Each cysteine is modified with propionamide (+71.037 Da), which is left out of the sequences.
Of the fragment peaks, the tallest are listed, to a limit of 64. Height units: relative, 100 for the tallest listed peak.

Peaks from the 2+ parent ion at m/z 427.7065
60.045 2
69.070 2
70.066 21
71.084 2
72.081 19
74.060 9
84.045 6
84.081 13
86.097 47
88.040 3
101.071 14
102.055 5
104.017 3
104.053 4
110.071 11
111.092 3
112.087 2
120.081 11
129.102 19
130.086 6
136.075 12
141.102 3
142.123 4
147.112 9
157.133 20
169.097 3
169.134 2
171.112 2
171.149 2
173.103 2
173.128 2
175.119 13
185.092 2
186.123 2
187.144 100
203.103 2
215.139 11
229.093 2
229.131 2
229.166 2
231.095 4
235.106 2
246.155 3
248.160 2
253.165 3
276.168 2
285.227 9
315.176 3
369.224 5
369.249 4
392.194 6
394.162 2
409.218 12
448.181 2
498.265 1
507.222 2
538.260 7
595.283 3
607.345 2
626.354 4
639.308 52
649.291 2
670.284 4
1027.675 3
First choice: TFVDNMK
P(correct): 0.90
Mods: none; Intensity explained: 19%; Cleavages seen: 3 of 6; Residues whose order the peaks leave open: T1-V3, N5-M6
Peaks accounted for: 72.081 is V immonium | 74.060 is a1 | 84.081 is K-NH3 immonium | 88.040 is D immonium | 104.053 is M immonium | 120.081 is F immonium | 129.102 is y1-H2O | 130.086 is y1-NH3 | 147.112 is y1 | 392.194 is y3 | 507.222 is y4

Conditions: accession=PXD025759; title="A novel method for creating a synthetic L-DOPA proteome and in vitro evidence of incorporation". Species: Homo sapiens. Recorded for this sample: strain: SH-SY5Y; material: cell lysate tryptic digest (pooled, untreated cells); treatment: none (unconverted control digest); dose: none. Proteins were cut into peptides with trypsin. MS/MS acquired on Q Exactive.